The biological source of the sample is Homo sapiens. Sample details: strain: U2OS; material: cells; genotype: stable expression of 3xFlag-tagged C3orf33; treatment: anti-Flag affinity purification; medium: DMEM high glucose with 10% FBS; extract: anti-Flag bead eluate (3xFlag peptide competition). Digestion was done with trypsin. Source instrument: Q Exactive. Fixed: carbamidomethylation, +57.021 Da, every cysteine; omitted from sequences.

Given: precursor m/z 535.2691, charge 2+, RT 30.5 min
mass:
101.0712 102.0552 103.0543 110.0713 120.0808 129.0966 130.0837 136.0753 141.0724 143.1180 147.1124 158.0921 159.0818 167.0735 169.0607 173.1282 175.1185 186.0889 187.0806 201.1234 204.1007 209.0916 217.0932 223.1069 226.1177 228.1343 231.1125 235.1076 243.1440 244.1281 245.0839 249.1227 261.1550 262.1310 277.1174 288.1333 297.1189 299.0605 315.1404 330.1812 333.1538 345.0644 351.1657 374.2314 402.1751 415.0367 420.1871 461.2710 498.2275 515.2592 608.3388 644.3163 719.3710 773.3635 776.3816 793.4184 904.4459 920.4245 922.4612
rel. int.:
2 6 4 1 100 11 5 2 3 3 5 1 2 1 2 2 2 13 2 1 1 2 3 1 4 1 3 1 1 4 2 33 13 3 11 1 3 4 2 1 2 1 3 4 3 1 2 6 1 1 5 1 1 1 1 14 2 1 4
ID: FEGQFSINK
Posterior probability: 0.99
Mods: none
Precursor error: -0.3 ppm
Intensity explained: 73%
Cleavages seen: 6 of 8
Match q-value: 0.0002
Protein: Endoplasmic reticulum-Golgi intermediate compartment protein 1 (ERGIC1, Q969X5)
Location: 117-125
Protein's organism: Homo sapiens
Stretches of unproven order: G3-Q4, S6-I7
Fragment matches:
120.08 imm. F
249.12 a2
793.42 y7
261.16 y2
186.09 int GQ
277.12 b2
102.06 imm. E
461.27 y4
608.34 y5
147.11 y1
130.08 y1-17
922.46 y8
244.13 y2-17
333.15 int GQF
904.45 y8-18
173.13 int SI-28
101.07 imm. Q
420.19 int GQFS
158.09 int GQ-28
201.12 int SI
243.14 y2-18
235.11 int FS
719.37 y6-17
228.13 int IN